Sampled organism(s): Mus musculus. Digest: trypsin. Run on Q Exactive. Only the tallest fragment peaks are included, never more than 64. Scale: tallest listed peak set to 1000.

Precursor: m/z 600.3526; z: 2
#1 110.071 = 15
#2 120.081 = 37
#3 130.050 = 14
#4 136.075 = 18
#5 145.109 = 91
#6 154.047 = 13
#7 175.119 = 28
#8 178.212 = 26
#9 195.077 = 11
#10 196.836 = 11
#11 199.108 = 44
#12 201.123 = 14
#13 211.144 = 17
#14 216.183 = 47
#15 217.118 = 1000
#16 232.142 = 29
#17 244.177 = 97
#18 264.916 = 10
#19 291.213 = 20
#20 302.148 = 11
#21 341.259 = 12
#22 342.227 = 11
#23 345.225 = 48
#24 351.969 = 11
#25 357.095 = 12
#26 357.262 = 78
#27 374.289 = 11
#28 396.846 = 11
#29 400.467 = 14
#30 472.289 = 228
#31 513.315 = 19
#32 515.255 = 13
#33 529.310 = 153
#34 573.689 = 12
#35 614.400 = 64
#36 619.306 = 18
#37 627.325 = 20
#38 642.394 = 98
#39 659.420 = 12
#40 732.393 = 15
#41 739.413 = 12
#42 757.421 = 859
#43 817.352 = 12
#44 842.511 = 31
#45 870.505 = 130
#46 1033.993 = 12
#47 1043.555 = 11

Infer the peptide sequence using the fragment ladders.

The 2+ precursor at m/z 600.3526 corresponds to a neutral mass of 1198.691 Da.

b series (read from the N-terminus; start 1.007, a proton):
b1 244.177: +243.170 = V with the terminal +144.10
b2 357.262: +113.085 = L/I
b3 472.289: +115.027 = D
b4 529.310: +57.021 = G
b5 642.394: +113.084 = L/I
b6 757.421: +115.027 = D
b7 870.505: +113.084 = L/I
Remainder from the last b ion to MH+ minus water: 311.18 = a gap (residues unknown)

From these steps alone: [+144.1021]-VLDGLDL[311.18 Da]. L is written for L/I.

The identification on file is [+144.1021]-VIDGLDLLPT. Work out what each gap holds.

LPT weighs 311.185, for the gap of 311.18.
Its calculated mass is 1198.693 Da, and the precursor gives 1198.691.

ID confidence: 99%
Peaks accounted for: 217.118 -> y2 | 244.177 -> b1 | 357.262 -> b2 | 472.289 -> b3 | 529.310 -> b4 | 642.394 -> b5 | 757.421 -> b6 | 870.505 -> b7 | 199.108 -> y2-H2O | 739.413 -> b6-H2O | 216.183 -> a1 | 614.400 -> a5 | 842.511 -> a7 | 211.144 -> LP internal | 145.109 -> tag ion